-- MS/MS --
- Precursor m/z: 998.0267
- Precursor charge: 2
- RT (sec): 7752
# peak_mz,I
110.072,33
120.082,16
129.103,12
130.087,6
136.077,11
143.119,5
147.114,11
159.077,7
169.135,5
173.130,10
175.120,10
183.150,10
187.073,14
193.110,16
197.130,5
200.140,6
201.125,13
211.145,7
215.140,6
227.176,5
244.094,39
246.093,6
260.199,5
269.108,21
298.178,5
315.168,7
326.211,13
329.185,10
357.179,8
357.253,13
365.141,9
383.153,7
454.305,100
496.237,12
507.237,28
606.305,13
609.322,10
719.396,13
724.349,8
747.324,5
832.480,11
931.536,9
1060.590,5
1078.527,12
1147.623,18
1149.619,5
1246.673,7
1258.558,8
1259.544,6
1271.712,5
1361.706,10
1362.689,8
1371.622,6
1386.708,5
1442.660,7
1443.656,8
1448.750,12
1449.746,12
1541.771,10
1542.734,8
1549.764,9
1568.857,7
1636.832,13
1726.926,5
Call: HMNLIDSFNDAIAVPPIK, probability 99%
Modified residues: none
Mass error: +4.7 ppm
Matched intensity: 42%
Source protein: Vesicular-fusion protein SEC18 (SEC18, P34732)
Residues: 711-728
Residues whose order the peaks leave open: H1-M2, S7-A11
Peak labels:
147.114  y1
260.199  y2
357.253  y3
454.305  y4
1271.712  y12
1726.926  y16
269.108  b2
383.153  b3
496.237  b4
609.322  b5
724.349  b6
1258.558  b11
1371.622  b12
1442.660  b13
1541.771  b14
129.103  y1-H2O
130.087  y1-NH3
365.141  b3-H2O
110.072  imm H
120.082  imm F
1443.656  b13 isotope

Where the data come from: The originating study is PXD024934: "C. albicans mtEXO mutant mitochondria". Organism: Candida albicans. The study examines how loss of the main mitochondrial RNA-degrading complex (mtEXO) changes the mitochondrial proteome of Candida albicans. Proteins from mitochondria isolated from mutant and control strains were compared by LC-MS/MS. Sample details: material: isolated mitochondria; extract: FASP trypsin digest. Proteolysis: trypsin. Fragmentation by HCD; spectra measured on LTQ Orbitrap Elite.